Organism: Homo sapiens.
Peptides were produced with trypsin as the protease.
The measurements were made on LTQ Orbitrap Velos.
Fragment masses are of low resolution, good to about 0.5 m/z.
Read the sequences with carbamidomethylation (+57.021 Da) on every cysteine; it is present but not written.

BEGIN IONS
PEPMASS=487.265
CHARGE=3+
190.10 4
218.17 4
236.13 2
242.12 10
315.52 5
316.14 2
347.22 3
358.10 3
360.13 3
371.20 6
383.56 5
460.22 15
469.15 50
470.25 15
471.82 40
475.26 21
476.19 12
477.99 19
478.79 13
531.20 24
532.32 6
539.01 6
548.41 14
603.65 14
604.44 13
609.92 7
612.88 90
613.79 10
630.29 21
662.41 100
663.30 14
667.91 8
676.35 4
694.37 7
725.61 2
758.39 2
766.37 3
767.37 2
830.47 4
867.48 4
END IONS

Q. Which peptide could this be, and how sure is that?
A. K[+8.0142]VEEVTK[+8.0142]VCEGR[+10.0083] (99%)

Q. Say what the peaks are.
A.
  218.17 b2-H2O
  236.13 b2
  242.12 y2
  347.22 b3-H2O
  371.20 y3
  383.56 y6^2
  531.20 y4
  532.32 y4 iso1
  548.41 y9^2
  609.92 b10^2
  612.88 y10^2
  630.29 y5
  662.41 y11^2
  676.35 b6-H2O
  694.37 b6
  766.37 y6
  767.37 y6 iso1
  830.47 b7
  867.48 y7